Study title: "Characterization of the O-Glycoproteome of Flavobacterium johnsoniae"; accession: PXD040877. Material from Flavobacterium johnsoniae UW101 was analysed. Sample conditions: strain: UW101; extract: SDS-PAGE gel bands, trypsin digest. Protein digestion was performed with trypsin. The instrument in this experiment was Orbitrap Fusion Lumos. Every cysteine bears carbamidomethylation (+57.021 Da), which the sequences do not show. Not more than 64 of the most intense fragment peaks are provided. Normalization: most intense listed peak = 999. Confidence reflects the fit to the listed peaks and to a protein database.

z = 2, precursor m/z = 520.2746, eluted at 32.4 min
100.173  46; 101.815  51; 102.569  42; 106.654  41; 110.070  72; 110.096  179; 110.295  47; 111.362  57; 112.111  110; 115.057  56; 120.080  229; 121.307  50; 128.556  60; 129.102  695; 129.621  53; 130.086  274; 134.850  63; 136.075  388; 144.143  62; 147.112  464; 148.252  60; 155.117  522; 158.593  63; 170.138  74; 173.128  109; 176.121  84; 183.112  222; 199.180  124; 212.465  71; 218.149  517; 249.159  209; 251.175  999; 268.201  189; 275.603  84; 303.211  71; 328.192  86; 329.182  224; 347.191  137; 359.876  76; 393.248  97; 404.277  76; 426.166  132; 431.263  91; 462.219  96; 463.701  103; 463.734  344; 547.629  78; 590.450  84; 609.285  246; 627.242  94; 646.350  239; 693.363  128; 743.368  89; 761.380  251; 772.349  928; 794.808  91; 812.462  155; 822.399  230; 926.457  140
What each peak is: no ion series assigned
Best candidate: no reliable match